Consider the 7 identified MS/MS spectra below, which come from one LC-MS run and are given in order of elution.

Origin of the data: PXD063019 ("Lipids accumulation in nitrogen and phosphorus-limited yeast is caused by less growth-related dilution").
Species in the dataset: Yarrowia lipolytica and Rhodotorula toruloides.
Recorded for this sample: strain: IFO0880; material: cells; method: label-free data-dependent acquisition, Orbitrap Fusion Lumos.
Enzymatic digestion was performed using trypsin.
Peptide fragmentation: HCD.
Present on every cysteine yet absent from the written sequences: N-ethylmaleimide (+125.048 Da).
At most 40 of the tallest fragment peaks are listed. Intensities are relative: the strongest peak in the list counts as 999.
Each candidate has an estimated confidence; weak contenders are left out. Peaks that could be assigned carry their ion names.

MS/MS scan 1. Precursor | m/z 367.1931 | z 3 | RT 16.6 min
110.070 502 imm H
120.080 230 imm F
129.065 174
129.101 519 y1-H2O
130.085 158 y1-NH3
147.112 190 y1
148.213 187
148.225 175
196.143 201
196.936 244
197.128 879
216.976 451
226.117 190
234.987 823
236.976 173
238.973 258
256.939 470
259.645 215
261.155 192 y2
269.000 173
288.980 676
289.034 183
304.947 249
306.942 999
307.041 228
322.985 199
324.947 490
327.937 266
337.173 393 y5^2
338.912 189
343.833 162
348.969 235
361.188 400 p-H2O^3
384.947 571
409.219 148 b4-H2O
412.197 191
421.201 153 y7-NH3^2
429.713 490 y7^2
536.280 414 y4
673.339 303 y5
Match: QLGQHFQNK - 99%

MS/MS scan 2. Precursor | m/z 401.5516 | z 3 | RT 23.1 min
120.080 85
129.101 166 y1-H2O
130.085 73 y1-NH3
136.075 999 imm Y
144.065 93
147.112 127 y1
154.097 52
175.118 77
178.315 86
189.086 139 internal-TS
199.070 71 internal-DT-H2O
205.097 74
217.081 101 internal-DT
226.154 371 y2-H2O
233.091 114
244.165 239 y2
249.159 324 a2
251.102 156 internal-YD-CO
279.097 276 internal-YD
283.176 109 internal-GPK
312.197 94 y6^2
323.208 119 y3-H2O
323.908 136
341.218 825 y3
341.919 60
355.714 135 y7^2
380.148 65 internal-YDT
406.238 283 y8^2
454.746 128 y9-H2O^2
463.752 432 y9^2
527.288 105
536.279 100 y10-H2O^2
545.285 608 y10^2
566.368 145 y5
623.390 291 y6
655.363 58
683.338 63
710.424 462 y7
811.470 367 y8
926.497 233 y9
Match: IYDTSGPKPPK - 99%

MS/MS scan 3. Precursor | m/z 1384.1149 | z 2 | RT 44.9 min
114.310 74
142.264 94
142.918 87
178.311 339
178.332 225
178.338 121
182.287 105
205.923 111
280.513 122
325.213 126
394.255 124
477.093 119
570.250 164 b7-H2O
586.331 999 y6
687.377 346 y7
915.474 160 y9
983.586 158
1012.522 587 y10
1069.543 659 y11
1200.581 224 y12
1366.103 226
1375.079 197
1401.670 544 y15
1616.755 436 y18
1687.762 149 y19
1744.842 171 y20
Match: EAAGTGTSSSSSGAGSAGGSMGPPMTPGSAVR - 90%

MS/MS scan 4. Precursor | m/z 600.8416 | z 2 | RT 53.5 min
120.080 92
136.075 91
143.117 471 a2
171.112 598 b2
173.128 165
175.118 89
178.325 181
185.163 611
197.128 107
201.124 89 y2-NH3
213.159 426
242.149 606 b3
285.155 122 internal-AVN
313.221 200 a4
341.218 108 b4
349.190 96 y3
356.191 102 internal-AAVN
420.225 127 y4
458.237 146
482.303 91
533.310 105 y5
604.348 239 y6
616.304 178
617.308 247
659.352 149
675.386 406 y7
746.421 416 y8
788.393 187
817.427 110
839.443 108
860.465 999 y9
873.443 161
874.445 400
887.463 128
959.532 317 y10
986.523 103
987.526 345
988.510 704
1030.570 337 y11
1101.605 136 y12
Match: VAAVNAAALAMAK - 99%
Likely interfering peptide: VLIGSLGTPEGR (2+, m/z 599.84): y1 (175.118); b2 (213.159); y4 (458.237); y6 (616.304); y9 (873.443); y10 (986.523)

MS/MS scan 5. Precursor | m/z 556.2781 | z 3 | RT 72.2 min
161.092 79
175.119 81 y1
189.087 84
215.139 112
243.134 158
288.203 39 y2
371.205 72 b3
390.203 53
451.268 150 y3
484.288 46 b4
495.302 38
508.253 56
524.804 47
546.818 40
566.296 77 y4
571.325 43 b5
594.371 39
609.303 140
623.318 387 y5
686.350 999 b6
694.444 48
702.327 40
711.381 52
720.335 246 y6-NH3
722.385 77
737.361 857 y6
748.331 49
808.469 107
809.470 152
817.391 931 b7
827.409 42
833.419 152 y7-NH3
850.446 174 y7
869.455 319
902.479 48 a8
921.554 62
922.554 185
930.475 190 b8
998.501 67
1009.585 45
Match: RVDLSDMLNGDYIR - 99%

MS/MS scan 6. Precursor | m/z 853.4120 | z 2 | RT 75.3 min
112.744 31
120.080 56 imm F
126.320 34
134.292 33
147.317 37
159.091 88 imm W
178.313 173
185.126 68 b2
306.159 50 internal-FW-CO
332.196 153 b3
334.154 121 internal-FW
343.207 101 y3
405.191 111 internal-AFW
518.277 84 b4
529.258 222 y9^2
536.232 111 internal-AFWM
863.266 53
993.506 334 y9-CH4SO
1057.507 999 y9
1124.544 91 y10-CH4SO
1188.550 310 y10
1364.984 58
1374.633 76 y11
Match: IAFWMPEVM[+15.9949]NQPAR - 90%

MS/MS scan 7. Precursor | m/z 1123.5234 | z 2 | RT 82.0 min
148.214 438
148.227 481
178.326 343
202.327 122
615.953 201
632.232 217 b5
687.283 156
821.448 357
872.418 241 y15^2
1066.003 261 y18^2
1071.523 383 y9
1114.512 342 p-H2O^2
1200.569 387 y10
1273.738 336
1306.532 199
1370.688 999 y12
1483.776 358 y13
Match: DMQQEMIGLEHSVLTEETR - 90%